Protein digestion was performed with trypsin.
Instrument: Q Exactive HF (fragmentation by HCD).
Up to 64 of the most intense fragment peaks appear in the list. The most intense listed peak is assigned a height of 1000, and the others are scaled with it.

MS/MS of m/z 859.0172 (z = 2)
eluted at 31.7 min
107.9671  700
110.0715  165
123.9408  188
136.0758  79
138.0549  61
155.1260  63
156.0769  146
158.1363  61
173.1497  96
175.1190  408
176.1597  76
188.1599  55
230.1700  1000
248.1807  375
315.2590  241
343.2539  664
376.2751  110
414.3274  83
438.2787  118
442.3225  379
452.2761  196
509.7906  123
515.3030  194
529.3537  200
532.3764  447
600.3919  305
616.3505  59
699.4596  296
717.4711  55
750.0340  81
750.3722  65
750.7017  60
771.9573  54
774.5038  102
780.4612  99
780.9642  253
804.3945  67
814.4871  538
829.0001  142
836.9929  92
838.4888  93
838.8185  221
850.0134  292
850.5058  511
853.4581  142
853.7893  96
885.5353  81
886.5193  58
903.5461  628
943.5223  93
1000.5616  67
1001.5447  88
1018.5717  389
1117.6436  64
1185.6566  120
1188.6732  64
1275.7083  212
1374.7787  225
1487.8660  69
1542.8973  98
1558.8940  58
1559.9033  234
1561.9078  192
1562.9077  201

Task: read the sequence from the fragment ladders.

With a charge of 2+, the precursor at m/z 859.0172 amounts to 1716.020 Da as a neutral molecule.

From the C-terminus, the y series, with water plus one proton (19.018) as its origin:
y1 175.1190: +156.1012 = R
y2 532.3764: +357.2574 = K(+229.16)
y4 774.5038: +242.1274 = a gap that may be E + L/I (this step gives no order)
y5 903.5461: +129.0423 = E
y6 1018.5717: +115.0256 = maybe D
y7 1117.6436: +99.0719 = V
y8 1188.6732: +71.0296 = A
y9 1275.7083: +87.0351 = S
y10 1374.7787: +99.0704 = V
Step from the final y ion to the whole peptide (MH+): 342.25 = L/I with the terminal +229.16

The b ions, taken from the N-terminus, build up from a proton (1.007):
b1 343.2539: +342.2466 = L/I with the terminal +229.16
b2 442.3225: +99.0686 = V
b3 529.3537: +87.0312 = S
b4 600.3919: +71.0382 = A
b5 699.4596: +99.0677 = V
b6 814.4871: +115.0275 = maybe D
b7 943.5223: +129.0352 = E
b9 1185.6566: +242.1343 = a gap that may be E + L/I (this step gives no order)
Delta mass, final b ion to full peptide (MH+ minus water): 513.36 = a gap that may be K(+229.16) + R (this step gives no order)

These steps get as far as [+229.1629]-LVSAV[gap 115.0275]E[gap 242.1343]K[+229.1629]R, leaving the gaps open. Mass does not tell L from I, so L stands for either.

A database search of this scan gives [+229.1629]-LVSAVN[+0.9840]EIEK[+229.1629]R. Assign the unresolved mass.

- N[+0.9840]: calculated 115.027, observed 115.0275
- IE: calculated 242.127, observed 242.1343
Its calculated mass is 1716.019 Da, and the precursor gives 1716.020.

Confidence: secure
Peak identities: y1 175.1190; tag ion 230.1700; a1 315.2590; b1 343.2539; a2 414.3274; b2 442.3225; y5++ 452.2761; y6++ 509.7906; b3 529.3537; y2 532.3764; b4 600.3919; b5 699.4596; b10++ 771.9573; y4 774.5038; b6 814.4871; precursor-H2O++ 850.0134; precursor-NH3++ 850.5058; y5-H2O 885.5353; y5-NH3 886.5193; y5 903.5461; b7 943.5223; y6-H2O 1000.5616; y6-NH3 1001.5447; y6 1018.5717; y7 1117.6436; b9 1185.6566; y8 1188.6732; y9 1275.7083; y10 1374.7787